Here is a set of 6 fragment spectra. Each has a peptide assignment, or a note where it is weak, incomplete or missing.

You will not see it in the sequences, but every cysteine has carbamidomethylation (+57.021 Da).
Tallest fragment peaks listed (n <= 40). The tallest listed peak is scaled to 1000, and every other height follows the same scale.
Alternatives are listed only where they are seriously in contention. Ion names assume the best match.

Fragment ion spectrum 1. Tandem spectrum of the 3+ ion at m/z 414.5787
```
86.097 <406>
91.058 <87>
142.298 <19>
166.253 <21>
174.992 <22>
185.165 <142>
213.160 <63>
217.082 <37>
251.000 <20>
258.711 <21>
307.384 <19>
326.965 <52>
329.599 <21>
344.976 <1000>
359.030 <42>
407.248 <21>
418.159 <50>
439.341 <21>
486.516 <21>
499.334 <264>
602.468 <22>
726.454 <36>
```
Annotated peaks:
* 86.097 = immonium L/I
* 499.334 = y4+
* 185.165 = a2+
* 213.160 = b2+
* 418.159 = int(TDSN)
* 726.454 = y6+
* 407.248 = y7++
Ranking: {"IVTDSNIPVKR": 0.90}

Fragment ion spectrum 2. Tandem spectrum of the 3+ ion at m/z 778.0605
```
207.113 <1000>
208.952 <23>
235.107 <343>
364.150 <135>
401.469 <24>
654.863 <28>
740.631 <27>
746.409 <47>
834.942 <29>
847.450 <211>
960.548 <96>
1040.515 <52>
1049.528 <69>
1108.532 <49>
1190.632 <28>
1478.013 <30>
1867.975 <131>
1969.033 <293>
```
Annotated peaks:
* 207.113 = a2+
* 235.107 = b2+
* 1969.033 = y17+
* 847.450 = y7+
* 364.150 = b3+
* 1867.975 = y16+
* 960.548 = y8+
* 1049.528 = y18++
* 1040.515 = y18-H2O++
* 1108.532 = b10+
* 746.409 = y6+
Ranking: {"SFETSIGRTEYTLTENEKVK": 0.90}

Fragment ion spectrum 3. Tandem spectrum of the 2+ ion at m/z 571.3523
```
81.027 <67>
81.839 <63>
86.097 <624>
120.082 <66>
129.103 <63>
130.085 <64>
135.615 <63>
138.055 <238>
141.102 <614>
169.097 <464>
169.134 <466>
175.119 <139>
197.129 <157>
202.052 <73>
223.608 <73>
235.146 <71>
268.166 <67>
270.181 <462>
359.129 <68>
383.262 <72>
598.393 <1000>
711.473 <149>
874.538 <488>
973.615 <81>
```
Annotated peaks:
* 598.393 = y6+
* 86.097 = immonium L/I
* 141.102 = a2+
* 874.538 = y8+
* 169.134 = int(PV-CO)
* 169.097 = b2+
* 197.129 = int(PV)
* 711.473 = y7+
* 973.615 = y9+
* 268.166 = b3+
* 130.085 = y1-NH3+
* 129.103 = y1-H2O+
Ranking: {"APVYIPLAGLK": 0.90}

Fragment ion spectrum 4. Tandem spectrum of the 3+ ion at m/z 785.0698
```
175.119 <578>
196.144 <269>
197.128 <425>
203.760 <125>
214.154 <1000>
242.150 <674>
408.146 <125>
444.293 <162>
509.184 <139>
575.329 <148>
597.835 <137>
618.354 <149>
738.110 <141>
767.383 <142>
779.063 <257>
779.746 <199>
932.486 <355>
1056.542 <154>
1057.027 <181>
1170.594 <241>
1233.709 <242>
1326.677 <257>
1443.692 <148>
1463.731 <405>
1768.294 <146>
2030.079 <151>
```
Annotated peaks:
* 214.154 = a2+
* 242.150 = b2+
* 175.119 = y1+
* 1463.731 = y13+
* 932.486 = y8+
* 1326.677 = y12+
* 779.063 = p-H2O+++
* 1170.594 = y10+
* 444.293 = y4+
* 1056.542 = y18++
* 575.329 = y5+
Ranking: {"QIEYDIKHGVTHEEVMAVVR": 0.90}

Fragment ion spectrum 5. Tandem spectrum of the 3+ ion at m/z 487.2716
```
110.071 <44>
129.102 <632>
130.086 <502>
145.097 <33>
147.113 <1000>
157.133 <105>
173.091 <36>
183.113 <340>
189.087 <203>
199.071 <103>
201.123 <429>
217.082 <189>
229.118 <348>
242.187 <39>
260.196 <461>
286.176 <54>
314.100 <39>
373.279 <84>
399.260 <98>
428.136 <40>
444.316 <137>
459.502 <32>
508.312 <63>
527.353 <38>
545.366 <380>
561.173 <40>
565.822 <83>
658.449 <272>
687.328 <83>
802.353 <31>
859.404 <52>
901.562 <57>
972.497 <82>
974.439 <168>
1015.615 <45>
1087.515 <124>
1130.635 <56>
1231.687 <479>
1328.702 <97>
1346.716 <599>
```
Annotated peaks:
* 147.113 = y1+
* 129.102 = y1-H2O+
* 1346.716 = y12+
* 130.086 = y1-NH3+
* 1231.687 = y11+
* 260.196 = y2+
* 201.123 = a2+
* 545.366 = y5+
* 229.118 = b2+
* 658.449 = y6+
* 189.087 = int(DT-CO)
* 217.082 = int(DT)
* 444.316 = y4+
* 1087.515 = b10+
* 199.071 = int(DT-H2O)
* 399.260 = int(ITAL)
* 1328.702 = y12-H2O+
* 373.279 = y3+
* 565.822 = y10++
* 508.312 = y9++
* 901.562 = y8+
* 1130.635 = y10+
* 286.176 = int(ITA)
* 1015.615 = y9+
* 242.187 = y2-H2O+
* 527.353 = y5-H2O+
* 173.091 = int(TA)
* 145.097 = int(TA-CO)
* 802.353 = b7+
Ranking: {"LDTDNDKITALIK": 0.99}

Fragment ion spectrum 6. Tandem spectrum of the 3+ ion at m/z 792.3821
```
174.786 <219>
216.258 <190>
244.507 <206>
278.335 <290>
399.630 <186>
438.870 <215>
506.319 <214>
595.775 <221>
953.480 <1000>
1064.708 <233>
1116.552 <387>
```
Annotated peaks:
* 953.480 = y8+
* 1116.552 = y9+
Ranking: {"KYLEKEDDTHYYVSFQGPR": 0.60, "other": 0.40}

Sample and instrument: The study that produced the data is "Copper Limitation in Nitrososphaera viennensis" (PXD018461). This sample is of Nitrososphaera viennensis EN76 origin. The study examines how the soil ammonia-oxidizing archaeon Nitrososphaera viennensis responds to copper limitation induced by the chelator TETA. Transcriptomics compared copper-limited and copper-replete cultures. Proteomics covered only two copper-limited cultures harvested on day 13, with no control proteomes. Digest: trypsin. The instrument used was Q Exactive Plus. Fragment m/z values are singly charged equivalents where a charge could be assigned, and as recorded otherwise.